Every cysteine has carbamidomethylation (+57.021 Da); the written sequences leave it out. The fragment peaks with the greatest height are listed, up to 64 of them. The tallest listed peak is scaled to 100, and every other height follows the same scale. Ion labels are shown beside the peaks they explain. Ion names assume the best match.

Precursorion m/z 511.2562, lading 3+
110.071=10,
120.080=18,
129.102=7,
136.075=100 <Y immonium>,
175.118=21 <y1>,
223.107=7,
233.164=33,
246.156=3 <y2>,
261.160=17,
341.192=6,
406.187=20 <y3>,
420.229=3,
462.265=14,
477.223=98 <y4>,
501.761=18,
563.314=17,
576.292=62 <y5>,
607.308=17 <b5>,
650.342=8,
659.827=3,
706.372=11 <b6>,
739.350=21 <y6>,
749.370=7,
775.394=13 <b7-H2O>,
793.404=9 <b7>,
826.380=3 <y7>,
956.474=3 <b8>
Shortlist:
  KVYTDVSYVACAR - 99%
Precursor error: -2.1 ppm | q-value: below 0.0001 | From protein: Bifunctional protein PutA (putA, Q88D80) | Location: 457-469 | Protein's organism: Pseudomonas putida | Residues the ladder does not order: K1-D5

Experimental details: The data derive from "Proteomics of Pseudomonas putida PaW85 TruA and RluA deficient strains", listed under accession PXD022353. Organism(s): Pseudomonas putida KT2440. Experimental condition: strain: PaW85 (KT2440 isogenic); material: whole cells; genotype: truA deletion; medium: M9 glucose + casamino acids; time: mid-log phase. Digestion protease: trypsin. The experiment used LTQ Orbitrap XL as its mass spectrometer.